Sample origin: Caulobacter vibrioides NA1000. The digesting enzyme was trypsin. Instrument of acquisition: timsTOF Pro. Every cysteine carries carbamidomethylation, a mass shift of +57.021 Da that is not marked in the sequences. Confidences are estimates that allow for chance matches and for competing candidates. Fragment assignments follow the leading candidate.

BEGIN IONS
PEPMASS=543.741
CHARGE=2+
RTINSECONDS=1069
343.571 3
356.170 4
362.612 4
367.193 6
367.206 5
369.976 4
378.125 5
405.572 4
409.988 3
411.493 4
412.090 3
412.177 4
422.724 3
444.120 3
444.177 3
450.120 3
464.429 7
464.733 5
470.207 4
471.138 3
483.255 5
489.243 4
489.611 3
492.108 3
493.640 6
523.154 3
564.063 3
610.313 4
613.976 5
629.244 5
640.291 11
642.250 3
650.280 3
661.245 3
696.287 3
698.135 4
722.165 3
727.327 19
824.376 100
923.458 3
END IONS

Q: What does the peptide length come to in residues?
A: Peptide length = 10 residues.

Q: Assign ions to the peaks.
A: 367.193: y(3)+, 640.291: y(6)+, 727.327: y(7)+, 824.376: y(8)+, 470.207: y(9)++

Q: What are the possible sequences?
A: FDPSGTDGYK
Probability: 99%
Alternative assignments: none in contention